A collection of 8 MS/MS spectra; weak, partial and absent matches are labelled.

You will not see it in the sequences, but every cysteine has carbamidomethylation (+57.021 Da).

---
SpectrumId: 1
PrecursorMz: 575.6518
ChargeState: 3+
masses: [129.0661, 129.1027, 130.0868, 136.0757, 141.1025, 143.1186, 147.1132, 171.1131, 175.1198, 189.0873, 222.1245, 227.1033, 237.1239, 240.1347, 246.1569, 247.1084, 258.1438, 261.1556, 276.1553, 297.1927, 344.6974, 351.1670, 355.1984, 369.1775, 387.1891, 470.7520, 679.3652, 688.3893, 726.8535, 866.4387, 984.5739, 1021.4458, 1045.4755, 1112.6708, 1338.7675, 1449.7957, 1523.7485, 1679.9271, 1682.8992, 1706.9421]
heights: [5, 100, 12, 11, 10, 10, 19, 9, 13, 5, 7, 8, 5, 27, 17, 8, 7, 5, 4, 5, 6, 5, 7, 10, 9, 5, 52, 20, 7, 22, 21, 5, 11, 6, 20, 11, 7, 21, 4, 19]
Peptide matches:
  EKEPEKPAKPLTTEK | high
Modifications: none
Molecular formula: C76H129N19O26
Explained intensity: 51%
Bonds covered: 7 of 14
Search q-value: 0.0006
Protein's organism: Mus musculus
Order not fixed by the main ion series: E1-K2, P4-E5, P7-K9, P10-T13
Labelled peaks:
  129.1027 y1-H2O
  240.1347 b2-H2O
  984.5739 y9
  1338.7675 y12
  688.3893 y6
  147.1132 y1
  130.0868 y1-NH3
  1449.7957 b13
  369.1775 b3-H2O
  387.1891 b3
  355.1984 internal KEP
  258.1438 b2
  1112.6708 y10
  344.6974 y6^2
  297.1927 internal KPA
  276.1553 y2

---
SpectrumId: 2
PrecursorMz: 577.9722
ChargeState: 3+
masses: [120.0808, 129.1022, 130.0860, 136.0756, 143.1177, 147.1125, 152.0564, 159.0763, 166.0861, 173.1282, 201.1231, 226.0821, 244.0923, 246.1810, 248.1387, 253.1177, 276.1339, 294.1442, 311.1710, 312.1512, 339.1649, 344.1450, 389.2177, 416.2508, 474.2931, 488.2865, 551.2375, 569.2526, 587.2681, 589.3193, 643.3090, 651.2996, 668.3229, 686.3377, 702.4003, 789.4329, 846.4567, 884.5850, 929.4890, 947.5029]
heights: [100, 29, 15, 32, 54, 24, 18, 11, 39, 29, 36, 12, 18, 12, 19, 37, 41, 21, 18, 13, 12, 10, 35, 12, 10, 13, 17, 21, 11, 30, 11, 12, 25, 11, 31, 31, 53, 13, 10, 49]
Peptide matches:
  ENIETVVTGSLDDLVK | high
Modifications: none
Molecular formula: C74H126N18O29
Explained intensity: 42%
Bonds covered: 11 of 15
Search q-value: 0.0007
Protein's organism: Mus musculus
Order not fixed by the main ion series: E1-N2, I3-T5, D13-L14
Labelled peaks:
  846.4567 y8
  947.5029 y9
  789.4329 y7
  702.4003 y6
  589.3193 y5
  129.1022 y1-H2O
  668.3229 b6-H2O
  147.1125 y1
  569.2526 b5-H2O
  244.0923 b2
  130.0860 y1-NH3
  246.1810 y2
  226.0821 b2-H2O
  339.1649 b3-H2O
  686.3377 b6
  587.2681 b5
  474.2931 y4
  344.1450 internal LDD
  929.4890 y9-H2O

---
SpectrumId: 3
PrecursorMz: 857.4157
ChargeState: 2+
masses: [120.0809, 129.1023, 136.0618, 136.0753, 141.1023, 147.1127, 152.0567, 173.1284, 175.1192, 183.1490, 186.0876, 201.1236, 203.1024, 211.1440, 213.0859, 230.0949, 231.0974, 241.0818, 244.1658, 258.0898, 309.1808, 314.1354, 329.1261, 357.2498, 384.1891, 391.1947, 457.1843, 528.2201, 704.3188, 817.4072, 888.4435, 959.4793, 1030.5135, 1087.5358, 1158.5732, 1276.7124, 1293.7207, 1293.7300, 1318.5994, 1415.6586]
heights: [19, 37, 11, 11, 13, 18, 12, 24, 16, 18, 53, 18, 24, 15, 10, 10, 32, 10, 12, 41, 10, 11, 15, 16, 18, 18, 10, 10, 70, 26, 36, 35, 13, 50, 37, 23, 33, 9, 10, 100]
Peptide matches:
  ANLPCAGAAALPTDSER | high
Modifications: only the fixed ones
Molecular formula: C70H116N22O26S
Explained intensity: 62%
Bonds covered: 12 of 16
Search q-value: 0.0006
Protein's organism: Mus musculus
Order not fixed by the main ion series: A1-N2, P12-D14, S15-E16
Labelled peaks:
  1415.6586 y14
  704.3188 y6
  186.0876 b2
  1087.5358 y11
  258.0898 internal PC
  1158.5732 y12
  888.4435 y8
  959.4793 y9
  817.4072 y7
  391.1947 y3
  183.1490 internal LP-CO
  175.1192 y1
  329.1261 internal PCA
  211.1440 internal LP
  1030.5135 y10
  314.1354 internal PTD
  528.2201 internal PCAGAA
  1318.5994 y13
  230.0949 internal PC-CO
  457.1843 internal PCAGA

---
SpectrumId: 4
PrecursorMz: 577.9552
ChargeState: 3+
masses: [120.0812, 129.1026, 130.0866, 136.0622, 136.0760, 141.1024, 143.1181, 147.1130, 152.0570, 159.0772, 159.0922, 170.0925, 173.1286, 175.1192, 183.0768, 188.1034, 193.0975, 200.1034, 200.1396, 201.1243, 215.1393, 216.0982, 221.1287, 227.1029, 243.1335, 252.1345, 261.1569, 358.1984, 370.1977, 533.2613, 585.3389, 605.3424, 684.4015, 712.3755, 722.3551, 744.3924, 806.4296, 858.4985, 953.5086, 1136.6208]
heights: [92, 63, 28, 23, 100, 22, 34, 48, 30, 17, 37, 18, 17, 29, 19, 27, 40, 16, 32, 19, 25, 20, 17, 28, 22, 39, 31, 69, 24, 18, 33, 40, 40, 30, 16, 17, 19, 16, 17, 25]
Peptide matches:
  AQSSGAVEDILDRENK | low
Labelled peaks:
  129.1026 y1-H2O
  147.1130 y1
  261.1569 y2
  130.0866 y1-NH3
  183.0768 b2-NH3
  200.1034 b2

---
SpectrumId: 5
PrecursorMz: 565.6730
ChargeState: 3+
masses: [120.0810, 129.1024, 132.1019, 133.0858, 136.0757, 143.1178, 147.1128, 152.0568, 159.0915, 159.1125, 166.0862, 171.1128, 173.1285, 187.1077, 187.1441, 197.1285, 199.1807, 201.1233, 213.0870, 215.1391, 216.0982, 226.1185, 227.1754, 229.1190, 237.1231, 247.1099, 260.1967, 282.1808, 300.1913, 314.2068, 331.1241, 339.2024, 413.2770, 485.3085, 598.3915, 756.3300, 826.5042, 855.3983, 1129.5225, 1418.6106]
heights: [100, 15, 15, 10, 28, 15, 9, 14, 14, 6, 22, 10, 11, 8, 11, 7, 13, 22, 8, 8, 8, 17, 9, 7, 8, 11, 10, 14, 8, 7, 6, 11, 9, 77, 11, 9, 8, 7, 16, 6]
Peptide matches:
  VSILIGASQDLIPQLK | high
Modifications: none
Molecular formula: C77H135N19O23
Explained intensity: 34%
Bonds covered: 8 of 15
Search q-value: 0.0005
Protein's organism: Mus musculus
Order not fixed by the main ion series: V1-S2, I5-Q9, D10-L11, P13-Q14
Labelled peaks:
  485.3085 y4
  129.1024 y1-H2O
  282.1808 b3-H2O
  339.2024 internal IPQ
  598.3915 y5
  260.1967 y2
  413.2770 b4
  147.1128 y1
  216.0982 internal GAS
  826.5042 y7
  300.1913 b3
  187.1077 b2
  314.2068 internal SIL
  159.1125 a2
  331.1241 internal SQD

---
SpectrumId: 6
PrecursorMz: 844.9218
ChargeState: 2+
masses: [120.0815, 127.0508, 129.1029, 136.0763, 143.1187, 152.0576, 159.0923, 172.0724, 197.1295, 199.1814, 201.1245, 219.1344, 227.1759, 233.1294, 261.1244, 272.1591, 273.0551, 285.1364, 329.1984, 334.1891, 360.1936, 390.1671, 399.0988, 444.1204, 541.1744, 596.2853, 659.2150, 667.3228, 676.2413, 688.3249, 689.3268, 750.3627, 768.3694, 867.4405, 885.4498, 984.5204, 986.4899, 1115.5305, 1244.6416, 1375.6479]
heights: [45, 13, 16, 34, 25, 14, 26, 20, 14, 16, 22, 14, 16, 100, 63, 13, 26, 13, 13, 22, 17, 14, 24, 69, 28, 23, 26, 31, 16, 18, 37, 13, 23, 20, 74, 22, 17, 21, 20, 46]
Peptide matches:
  LSIPYESFYEALEK | fairly high
Modifications: none
Molecular formula: C80H117N15O25
Explained intensity: 20%
Bonds covered: 4 of 13
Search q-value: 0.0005
Protein's organism: Mus musculus
Order not fixed by the main ion series: L1-S2, P4-Y5, S7-K14
Labelled peaks:
  1375.6479 y11
  120.0815 immonium F
  136.0763 immonium Y
  201.1245 b2
  1115.5305 y9
  688.3249 y11^2
  986.4899 y8
  129.1029 y1-H2O

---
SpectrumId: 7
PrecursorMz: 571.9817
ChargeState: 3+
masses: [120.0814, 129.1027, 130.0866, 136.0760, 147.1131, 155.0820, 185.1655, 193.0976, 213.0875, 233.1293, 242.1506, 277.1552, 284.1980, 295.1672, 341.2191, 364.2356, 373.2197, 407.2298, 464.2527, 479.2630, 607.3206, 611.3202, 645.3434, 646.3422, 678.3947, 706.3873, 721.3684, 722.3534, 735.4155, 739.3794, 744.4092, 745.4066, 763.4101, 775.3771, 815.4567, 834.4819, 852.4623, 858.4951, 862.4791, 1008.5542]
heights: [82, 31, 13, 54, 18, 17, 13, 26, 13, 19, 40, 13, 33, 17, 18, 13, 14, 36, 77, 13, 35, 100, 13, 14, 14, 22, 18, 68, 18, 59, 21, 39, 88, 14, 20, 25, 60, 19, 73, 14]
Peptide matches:
  LLHDQVGVIQFGPYK | high
Modifications: none
Molecular formula: C81H124N20O21
Explained intensity: 79%
Bonds covered: 11 of 14
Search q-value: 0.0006
Protein's organism: Mus musculus
Order not fixed by the main ion series: L1-H3, P13-Y14
Labelled peaks:
  611.3202 y5
  763.4101 b7
  120.0814 immonium F
  464.2527 y4
  862.4791 b8
  722.3534 y6-NH3
  852.4623 y7
  739.3794 y6
  136.0760 immonium Y
  242.1506 internal IQ
  745.4066 b7-H2O
  407.2298 y3
  607.3206 b5
  129.1027 y1-H2O
  834.4819 a8
  706.3873 b6
  341.2191 internal VIQ
  147.1131 y1
  735.4155 a7
  155.0820 internal GP
  1008.5542 y9
  678.3947 a6
  479.2630 b4
  364.2356 b3
  130.0866 y1-NH3

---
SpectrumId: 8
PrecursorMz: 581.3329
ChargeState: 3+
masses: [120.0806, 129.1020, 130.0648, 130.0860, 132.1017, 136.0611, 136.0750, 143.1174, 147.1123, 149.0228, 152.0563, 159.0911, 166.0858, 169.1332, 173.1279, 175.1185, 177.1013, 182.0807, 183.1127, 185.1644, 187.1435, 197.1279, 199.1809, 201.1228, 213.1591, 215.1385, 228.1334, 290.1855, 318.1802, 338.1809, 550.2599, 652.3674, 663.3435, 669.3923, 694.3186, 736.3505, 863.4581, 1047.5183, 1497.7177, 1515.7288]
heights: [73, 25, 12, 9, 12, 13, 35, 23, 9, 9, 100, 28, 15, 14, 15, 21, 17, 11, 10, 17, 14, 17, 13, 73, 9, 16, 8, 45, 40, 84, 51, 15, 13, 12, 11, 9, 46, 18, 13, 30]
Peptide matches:
  LTLLNNPLSIIPDYR | high
Modifications: none
Molecular formula: C80H132N20O23
Explained intensity: 32%
Bonds covered: 7 of 14
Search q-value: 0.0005
Protein's organism: Mus musculus
Order not fixed by the main ion series: L1-T2, L3-N6, P7-L8, S9-I10, P12-D13
Labelled peaks:
  338.1809 y2
  550.2599 y4
  863.4581 y7
  136.0750 immonium Y
  175.1185 y1
  197.1279 b2-H2O
  215.1385 b2
  652.3674 b6-NH3
  187.1435 a2
  663.3435 y5
  669.3923 b6

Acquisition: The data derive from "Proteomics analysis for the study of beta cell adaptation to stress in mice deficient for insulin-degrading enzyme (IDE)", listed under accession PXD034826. This one is from Mus musculus. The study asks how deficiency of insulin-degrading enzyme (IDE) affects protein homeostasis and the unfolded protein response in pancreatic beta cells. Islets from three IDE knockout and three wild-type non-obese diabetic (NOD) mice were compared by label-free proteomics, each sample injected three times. Enzyme used for proteolysis: trypsin. Mass spectrometer: timsTOF. Fragment peaks have been charge-reduced to 1+ wherever their charge could be determined.